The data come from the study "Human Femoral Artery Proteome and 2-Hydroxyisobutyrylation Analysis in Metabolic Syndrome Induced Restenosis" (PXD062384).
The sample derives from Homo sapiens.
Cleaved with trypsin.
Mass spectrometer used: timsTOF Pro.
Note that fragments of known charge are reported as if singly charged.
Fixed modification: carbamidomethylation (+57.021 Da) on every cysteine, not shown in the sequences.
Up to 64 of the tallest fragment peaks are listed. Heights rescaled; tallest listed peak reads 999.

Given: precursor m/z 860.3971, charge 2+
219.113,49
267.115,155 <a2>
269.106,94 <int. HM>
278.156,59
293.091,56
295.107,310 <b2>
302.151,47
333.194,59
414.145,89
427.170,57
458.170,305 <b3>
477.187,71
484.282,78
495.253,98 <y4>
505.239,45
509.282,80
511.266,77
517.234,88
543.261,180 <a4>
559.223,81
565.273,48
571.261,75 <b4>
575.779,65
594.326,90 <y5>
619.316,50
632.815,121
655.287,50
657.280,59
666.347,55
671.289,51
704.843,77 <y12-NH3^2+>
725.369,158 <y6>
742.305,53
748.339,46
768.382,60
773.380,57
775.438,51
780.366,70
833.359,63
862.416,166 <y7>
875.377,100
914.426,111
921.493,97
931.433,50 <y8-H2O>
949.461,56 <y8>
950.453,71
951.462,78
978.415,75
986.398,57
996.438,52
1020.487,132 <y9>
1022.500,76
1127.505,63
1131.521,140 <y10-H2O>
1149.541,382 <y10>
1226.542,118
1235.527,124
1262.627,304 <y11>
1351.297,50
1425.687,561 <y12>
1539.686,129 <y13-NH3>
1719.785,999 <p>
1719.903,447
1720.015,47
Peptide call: YMYIEASHMVYGQK, 0.99
Precursor mass error: -0.0 ppm
Matched intensity: 57%
Cleavages seen: 9 of 13
Source protein: MAM domain-containing protein 2 (MAMDC2, Q7Z304)
Organism: Homo sapiens
Termini: one end was not made by the enzyme
Residues the ladder does not order: Y1-M2, Y11-K14